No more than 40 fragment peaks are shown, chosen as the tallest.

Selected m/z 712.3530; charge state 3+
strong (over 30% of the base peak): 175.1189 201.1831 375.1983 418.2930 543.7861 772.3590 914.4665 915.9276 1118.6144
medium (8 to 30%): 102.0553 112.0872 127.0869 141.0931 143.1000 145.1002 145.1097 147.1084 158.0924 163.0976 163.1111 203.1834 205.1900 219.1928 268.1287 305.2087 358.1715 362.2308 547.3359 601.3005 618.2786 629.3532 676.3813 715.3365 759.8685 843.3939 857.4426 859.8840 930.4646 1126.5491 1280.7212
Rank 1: [iTRAQ8plex]-LEEEEDRGQQLQ[Deamidated]AER, good, 90%
Modified residues: an iTRAQ 8-plex tag on the N-terminus and deamidation on Q12
Formula: C80[13C]7H143N26[15N]O35
Theoretical neutral mass: 2134.0445 Da
Mass error: -3.4 ppm
Matched intensity: 38%
Bonds covered: 9 of 14
From protein: Myosin-11 (MYH11, P35749)
Protein positions: 931-945
Peak labels:
y1 175.1189
y9²⁺ 543.7861
b1 418.2930
y3 375.1983
y8 930.4646
y10²⁺ 601.3005
immonium E 102.0553
y1-NH3 158.0924
immonium R-NH3 112.0872
b2 547.3359
y3-NH3 358.1715
b3 676.3813
b10²⁺ 759.8685

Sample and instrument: The sample was taken from Homo sapiens. Conditions of this sample: material: uterosacral ligament connective tissue. The proteins had been digested by trypsin. The peptides were measured on Q Exactive.